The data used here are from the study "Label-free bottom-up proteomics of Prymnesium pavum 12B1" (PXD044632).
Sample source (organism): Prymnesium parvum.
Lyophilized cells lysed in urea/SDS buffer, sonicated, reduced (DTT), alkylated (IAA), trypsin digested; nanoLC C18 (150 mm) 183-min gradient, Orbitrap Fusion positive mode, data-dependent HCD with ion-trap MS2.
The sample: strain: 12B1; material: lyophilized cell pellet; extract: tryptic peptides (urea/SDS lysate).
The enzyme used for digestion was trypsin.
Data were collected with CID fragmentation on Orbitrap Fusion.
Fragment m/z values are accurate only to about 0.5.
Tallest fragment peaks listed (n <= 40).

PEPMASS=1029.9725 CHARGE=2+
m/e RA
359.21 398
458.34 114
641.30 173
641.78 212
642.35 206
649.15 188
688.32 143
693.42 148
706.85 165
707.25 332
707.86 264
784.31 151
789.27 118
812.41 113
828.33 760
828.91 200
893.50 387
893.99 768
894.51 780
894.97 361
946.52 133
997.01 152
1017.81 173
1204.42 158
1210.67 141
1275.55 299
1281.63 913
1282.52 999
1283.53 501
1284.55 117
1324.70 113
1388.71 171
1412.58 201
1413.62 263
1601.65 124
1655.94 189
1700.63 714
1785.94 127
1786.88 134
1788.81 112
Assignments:
359.21	y3 +PSR
458.34	y4 +V
688.32	y6 +TE
946.52	y8 +EE
1204.42	y10 +EE
1275.55	y11 +A
1388.71	y12 +I
784.31	b8
1601.65	b15
1700.63	b16 +V
Rank 1: AGEGLDQIAEEEETEVPSR (0.90)
Modifications: none
Monoisotopic mass: 2057.9389 Da
Error: -4.1 ppm
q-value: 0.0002
Source protein: Fimbrin (AB1Y20_003342, A0AB34JAL3)
Species: Prymnesium parvum